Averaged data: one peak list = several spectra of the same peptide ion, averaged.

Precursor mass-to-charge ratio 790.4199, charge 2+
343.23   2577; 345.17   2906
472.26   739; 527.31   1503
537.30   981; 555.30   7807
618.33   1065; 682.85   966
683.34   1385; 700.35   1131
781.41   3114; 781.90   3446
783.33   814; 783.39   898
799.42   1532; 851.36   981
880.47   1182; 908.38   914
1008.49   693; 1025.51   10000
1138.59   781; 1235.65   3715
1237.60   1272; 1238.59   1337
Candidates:
1. KSEPIPEVNNEPVK [high]
PTMs: none; Monoisotopic mass: 1578.8253 Da; Bond coverage: 8 of 13; Order taken from the database: K1-S2, P6-E7, P12-K14
Ions assigned:
1025.51 y9
555.30 b5
1235.65 y11
781.90 precursor-NH3++
781.41 b7
345.17 b3
343.23 y3
799.42 y7
527.31 a5
683.34 y12++ isotope
1238.59 b11 isotope
1237.60 b11
880.47 b8
700.35 y6
618.33 y11++
537.30 b5-H2O
682.85 y12++
1138.59 y10
472.26 y4
1008.49 y9-NH3

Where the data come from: The sample was prepared from Zea mays. Precursor fragmentation: CID.